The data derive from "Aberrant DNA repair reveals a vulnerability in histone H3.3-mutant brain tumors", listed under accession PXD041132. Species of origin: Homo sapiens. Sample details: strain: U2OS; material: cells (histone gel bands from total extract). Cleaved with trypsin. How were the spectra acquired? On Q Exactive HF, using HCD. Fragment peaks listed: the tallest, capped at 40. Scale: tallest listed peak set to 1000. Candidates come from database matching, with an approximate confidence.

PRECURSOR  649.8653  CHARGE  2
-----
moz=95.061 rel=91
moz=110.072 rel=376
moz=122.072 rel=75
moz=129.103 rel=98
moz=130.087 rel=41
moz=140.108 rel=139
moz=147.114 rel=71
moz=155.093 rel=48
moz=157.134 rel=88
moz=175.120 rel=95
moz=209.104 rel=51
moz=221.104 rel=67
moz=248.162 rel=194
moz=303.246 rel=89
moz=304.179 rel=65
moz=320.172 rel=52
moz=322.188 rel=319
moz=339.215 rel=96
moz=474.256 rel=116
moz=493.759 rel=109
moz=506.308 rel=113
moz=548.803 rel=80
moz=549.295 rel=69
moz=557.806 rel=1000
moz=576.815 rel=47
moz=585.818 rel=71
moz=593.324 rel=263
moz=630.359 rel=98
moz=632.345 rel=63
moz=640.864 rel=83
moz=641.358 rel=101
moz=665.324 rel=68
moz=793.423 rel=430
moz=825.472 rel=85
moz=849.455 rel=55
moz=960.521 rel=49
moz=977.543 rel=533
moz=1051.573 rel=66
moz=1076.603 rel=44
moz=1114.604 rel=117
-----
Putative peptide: LAHK[Propionyl]YRPETK
Estimated confidence: fairly high
Alternatives: nothing close
Elemental formula: C59H95N17O16
Bond coverage: 8 of 9
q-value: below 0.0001
Protein: Large ribosomal subunit protein eL8 (RPL7A, P62424)
Organism: Homo sapiens
Measured neutral mass: 1297.716 Da
Residues whose order the peaks leave open: P7-E8
Assigned peaks: 110.07 imm(H); 129.10 y1-H2O; 130.09 y1-NH3; 147.11 y1; 157.13 a2; 209.10 internal AH; 248.16 y2; 304.18 b3-H2O; 320.17 internal YR; 322.19 b3; 474.26 y4; 506.31 b4; 548.80 y8-H2O^2; 549.30 y8-NH3^2; 557.81 y8^2; 576.82 b9^2; 593.32 y9^2; 630.36 y5; 640.86 precursor-H2O^2; 641.36 precursor-NH3^2; 793.42 y6; 825.47 b6; 960.52 y7-NH3; 977.54 y7; 1051.57 b8; 1114.60 y8